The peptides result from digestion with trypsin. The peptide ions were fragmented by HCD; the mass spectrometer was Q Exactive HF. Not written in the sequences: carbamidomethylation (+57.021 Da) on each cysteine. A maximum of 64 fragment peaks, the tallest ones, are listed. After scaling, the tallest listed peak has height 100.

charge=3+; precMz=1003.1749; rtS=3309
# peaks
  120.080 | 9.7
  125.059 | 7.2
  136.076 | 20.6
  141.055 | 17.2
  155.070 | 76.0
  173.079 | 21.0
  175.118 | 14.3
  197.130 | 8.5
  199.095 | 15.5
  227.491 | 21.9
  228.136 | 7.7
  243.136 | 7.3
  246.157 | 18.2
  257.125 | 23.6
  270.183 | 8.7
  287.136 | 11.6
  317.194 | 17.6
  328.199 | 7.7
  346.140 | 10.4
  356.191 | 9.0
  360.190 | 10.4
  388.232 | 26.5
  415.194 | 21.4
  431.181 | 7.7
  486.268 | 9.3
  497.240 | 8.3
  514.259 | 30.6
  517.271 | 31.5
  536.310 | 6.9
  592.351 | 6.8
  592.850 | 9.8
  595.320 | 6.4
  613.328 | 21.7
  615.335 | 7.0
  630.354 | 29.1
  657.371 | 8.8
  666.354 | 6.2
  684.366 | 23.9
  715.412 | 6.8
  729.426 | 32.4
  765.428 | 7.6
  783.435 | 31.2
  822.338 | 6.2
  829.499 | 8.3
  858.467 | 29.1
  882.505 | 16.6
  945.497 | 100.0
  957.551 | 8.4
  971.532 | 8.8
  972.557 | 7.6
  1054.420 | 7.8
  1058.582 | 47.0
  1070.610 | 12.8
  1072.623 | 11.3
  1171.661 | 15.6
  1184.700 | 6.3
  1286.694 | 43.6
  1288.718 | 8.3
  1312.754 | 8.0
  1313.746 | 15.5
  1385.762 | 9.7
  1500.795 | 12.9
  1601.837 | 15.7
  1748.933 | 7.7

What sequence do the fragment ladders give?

Precursor at m/z 1003.1749 and 3+, hence neutral mass 3006.503 Da.

The y ions, taken from the C-terminus, build up from water plus a proton (19.018):
y1 175.118: +156.100 = R
y2 246.157: +71.039 = A
y3 317.194: +71.037 = A
y4 388.232: +71.038 = A
y5 517.271: +129.039 = E
y6 630.354: +113.083 = L/I
y7 729.426: +99.072 = V
y8 858.467: +129.041 = E
y9 945.497: +87.030 = S
y10 1058.582: +113.085 = L/I
y11 1171.661: +113.079 = L/I
y12 1286.694: +115.033 = D
y13 1385.762: +99.068 = V
y14 1500.795: +115.033 = D
y15 1601.837: +101.042 = T
From the final y ion to the full peptide (MH+): 1405.67 = a gap, not read here

b ions, from the N-terminus, starting at a proton (1.007):
b? 287.136: +286.129 = a gap, not read here
b? 415.194: +128.058 = Q
b? 514.259: +99.065 = V
b? 613.328: +99.069 = V
b? 684.366: +71.038 = A
b? 783.435: +99.069 = V
b? 882.505: +99.070 = V

Joining the ladders at b 882.505 and y 1601.837: 524.18 = a gap, not read here

These steps get as far as [286.129]QVVAVV[524.18]TDVDLLSEVLEAAAR, leaving the gaps open. Read L as L or I.

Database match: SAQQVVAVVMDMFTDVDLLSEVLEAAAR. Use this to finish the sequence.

SAQ accounts for the 286.129 gap (calc. 286.128).
MDMF accounts for the 524.18 gap (calc. 524.176).
Whole peptide: calculated 3006.504 Da, measured 3006.503.

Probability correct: 99%
Matched peaks: immonium F at 120.08, y1 at 175.12, internal QV at 228.14, internal LE at 243.14, y2 at 246.16, internal QQ at 257.13, internal VVA at 270.18, b3 at 287.14, y3 at 317.19, internal VMD at 346.14, internal QQV at 356.19, y4 at 388.23, b4 at 415.19, a5 at 486.27, b5-NH3 at 497.24, b5 at 514.26, y5 at 517.27, b6-H2O at 595.32, b6 at 613.33, y6 at 630.35, b7-H2O at 666.35, b7 at 684.37, y7 at 729.43, b8-H2O at 765.43, b8 at 783.44, y8 at 858.47, b9 at 882.51, y9 at 945.50, y10 at 1058.58, y11 at 1171.66, y12 at 1286.69, y13 at 1385.76, y14 at 1500.80, y15 at 1601.84